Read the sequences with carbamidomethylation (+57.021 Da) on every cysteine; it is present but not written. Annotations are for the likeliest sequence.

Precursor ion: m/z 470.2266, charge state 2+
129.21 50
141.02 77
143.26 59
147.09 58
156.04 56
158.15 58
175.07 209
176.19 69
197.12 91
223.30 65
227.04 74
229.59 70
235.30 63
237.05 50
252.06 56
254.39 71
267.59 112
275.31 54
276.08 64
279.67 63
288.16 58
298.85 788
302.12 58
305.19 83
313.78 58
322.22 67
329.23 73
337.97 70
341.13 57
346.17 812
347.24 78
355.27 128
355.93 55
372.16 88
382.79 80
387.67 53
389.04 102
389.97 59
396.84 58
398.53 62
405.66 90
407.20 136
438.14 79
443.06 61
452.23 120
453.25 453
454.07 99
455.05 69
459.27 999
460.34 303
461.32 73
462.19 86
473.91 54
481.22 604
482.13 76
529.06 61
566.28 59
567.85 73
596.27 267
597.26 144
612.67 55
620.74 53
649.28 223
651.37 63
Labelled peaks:
175.07,y1
298.85,b5-98(2+)
346.17,b3-98
459.27,b4-98
460.34,b4-98 M+1
596.27,b5-98
Peptide: LS(ph)YLHAR
Confidence: 90%
Error: +1.2 ppm | Backbone bonds with an ion: 1 of 6 | Residues the ladder does not order: L1-A6

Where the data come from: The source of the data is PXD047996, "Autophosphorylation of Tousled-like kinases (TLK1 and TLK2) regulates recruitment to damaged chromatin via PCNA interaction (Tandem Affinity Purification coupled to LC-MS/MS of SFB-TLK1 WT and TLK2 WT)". Sample from Homo sapiens. Recorded for this sample: strain: HEK293T; material: cell lysate, soluble fraction; genotype: overexpression of SFB-tagged TLK1 wild type; treatment: bait SFB-TLK1; time: 24 hours after transfection; medium: DMEM with 10% fetal bovine serum; extract: tandem affinity purification (streptavidin, S-protein). Measured on Orbitrap Fusion. Expect fragment mass errors of up to 0.5 m/z.